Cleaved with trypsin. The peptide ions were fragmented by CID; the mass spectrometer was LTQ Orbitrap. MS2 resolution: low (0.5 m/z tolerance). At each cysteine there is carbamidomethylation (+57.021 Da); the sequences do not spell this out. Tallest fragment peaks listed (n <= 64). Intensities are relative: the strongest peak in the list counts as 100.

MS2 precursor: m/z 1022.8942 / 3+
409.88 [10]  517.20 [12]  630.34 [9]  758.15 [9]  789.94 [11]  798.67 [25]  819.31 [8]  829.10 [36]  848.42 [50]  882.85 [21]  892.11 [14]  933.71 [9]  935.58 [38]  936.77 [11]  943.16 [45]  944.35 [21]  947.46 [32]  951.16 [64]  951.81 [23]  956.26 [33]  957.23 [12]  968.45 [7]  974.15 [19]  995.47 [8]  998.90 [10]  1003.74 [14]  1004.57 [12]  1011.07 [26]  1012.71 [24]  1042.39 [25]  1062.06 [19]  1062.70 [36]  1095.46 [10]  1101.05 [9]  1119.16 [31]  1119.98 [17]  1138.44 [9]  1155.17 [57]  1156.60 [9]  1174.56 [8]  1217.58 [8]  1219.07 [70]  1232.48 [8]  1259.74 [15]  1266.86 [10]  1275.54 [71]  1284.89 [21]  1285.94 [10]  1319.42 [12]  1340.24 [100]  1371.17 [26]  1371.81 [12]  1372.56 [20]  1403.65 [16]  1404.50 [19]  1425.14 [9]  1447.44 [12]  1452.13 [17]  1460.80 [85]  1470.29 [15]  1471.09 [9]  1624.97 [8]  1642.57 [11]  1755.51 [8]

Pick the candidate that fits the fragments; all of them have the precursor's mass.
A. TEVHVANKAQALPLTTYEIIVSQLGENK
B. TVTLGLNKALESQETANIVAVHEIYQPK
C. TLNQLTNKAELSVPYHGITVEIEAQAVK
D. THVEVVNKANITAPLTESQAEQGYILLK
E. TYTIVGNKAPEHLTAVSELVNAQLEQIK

E - TYTIVGNKAPEHLTAVSELVNAQLEQIK. Per candidate, the matched b and y ions number 4 for A, 3 for B, 5 for C, 2 for D and 29 for E.

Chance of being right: 0.99
Labelled peaks: 517.20 = y4 | 630.34 = y5 | 758.15 = y6 | 829.10 = y7 | 943.16 = y8 | 1042.39 = y9 | 1642.57 = y15 | 1755.51 = y16 | 1095.46 = y20²⁺ | 1174.56 = b11 | 798.67 = b15²⁺ | 848.42 = b16²⁺ | 892.11 = b17²⁺ | 956.26 = b18²⁺ | 1012.71 = b19²⁺ | 1062.70 = b20²⁺ | 1119.16 = b21²⁺ | 1155.17 = b22²⁺ | 1219.07 = b23²⁺ | 1275.54 = b24²⁺ | 1340.24 = b25²⁺ | 1404.50 = b26²⁺ | 1460.80 = b27²⁺ | 974.15 = b27³⁺ | 1138.44 = y10-NH3 | 789.94 = b15-H2O²⁺ | 882.85 = b17-H2O²⁺ | 1003.74 = b19-H2O²⁺ | 947.46 = y17²⁺ or b18-H2O²⁺ | 944.35 = y8+i